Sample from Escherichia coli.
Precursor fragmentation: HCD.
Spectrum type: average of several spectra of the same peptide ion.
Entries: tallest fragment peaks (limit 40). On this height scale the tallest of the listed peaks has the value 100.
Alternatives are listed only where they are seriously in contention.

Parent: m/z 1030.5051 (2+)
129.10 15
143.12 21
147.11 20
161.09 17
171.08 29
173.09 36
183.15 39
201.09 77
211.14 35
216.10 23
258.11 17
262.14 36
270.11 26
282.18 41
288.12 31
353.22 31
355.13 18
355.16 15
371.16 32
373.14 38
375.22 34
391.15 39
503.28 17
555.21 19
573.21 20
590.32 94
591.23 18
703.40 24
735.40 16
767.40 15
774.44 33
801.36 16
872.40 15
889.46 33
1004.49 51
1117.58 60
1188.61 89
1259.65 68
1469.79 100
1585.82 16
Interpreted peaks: y1 +K at 147.11, y2 +D at 262.14, y3 +I at 375.22, y4 +Q at 503.28, y5 +S at 590.32, y6 +I at 703.40, y7 +A at 774.44, y8 +D at 889.46, y9 +D at 1004.49, y10 +L at 1117.58, y11 +A at 1188.61, y12 +A at 1259.65, y14 +PL at 1469.79, y14(2+) at 735.40, b2 +AE at 201.09, b3 +S at 288.12, b6 +TSD at 591.23, b8 +PL at 801.36, b9 +A at 872.40, y1-18 at 129.10, b3-18 at 270.11, b4-18 at 371.16, b6-18 at 573.21, a2 at 173.09, int PL-28 at 183.15, int PL at 211.14, int SQ at 216.10, int PLA at 282.18, int PLAA at 353.22, int STSD at 391.15
Suggested sequence: AESTSDPLAALDDAISQIDK (very strong)
Modified residues: none
Molecular formula: C86H142N22O36
Theoretical neutral mass: 2058.9957 Da
Share of listed intensity explained: 85%
Bonds covered: 15 of 19